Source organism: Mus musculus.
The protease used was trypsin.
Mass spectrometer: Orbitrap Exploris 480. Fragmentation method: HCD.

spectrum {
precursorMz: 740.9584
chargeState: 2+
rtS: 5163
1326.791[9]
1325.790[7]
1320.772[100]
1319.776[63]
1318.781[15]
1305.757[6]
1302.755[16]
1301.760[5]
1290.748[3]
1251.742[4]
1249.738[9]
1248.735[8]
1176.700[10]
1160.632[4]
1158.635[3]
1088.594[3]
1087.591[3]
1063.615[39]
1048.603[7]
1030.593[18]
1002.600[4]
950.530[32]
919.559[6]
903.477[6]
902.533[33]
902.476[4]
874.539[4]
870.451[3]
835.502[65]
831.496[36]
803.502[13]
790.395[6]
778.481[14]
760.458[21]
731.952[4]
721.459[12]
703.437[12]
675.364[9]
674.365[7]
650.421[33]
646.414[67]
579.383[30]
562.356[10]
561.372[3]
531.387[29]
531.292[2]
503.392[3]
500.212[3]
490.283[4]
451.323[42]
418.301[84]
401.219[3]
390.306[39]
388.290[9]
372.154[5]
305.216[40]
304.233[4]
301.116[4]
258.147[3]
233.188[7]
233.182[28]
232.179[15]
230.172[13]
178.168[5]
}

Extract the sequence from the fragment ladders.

With m/z 740.9584 and charge 2+, the precursor has a neutral mass of 1479.902 Da.

y ladder from the C-terminus, baseline water + proton = 19.018:
y1 451.323: +432.305 = K(+304.21)
y2 579.383: +128.060 = Q
y3 650.421: +71.038 = A
y4 721.459: +71.038 = A
y5 778.481: +57.022 = G
y6 835.502: +57.021 = G
y7 950.530: +115.028 = D
y8 1063.615: +113.085 = L/I
Step from the final y ion to the whole peptide (MH+): 417.29 = L/I with the terminal +304.21

b ladder from the N-terminus, baseline proton = 1.007:
b1 418.301: +417.294 = L/I with the terminal +304.21
b2 531.387: +113.086 = L/I
b3 646.414: +115.027 = D
b4 703.437: +57.023 = G
b5 760.458: +57.021 = G
b6 831.496: +71.038 = A
b7 902.533: +71.037 = A
b8 1030.593: +128.060 = Q
From the final b ion to the full peptide (MH+, water subtracted): 432.31 = K(+304.21)

matched_peptide = (+304.21)-IIDGGAAQK(+304.21); calculated_mass = 1479.891 Da. Caveat: nothing in these steps tells L from I.

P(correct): 99%
Interpreted peaks: 451.323: y1; 579.383: y2; 650.421: y3; 721.459: y4; 778.481: y5; 835.502: y6; 950.530: y7; 1063.615: y8; 418.301: b1; 531.387: b2; 646.414: b3; 703.437: b4; 760.458: b5; 831.496: b6; 902.533: b7; 1030.593: b8; 561.372: y2-H2O; 562.356: y2-NH3; 390.306: a1; 503.392: a2; 803.502: a6; 874.539: a7; 1002.600: a8; 731.952: prec-H2O++; 301.116: internal DGGA; 305.216: cleaved tag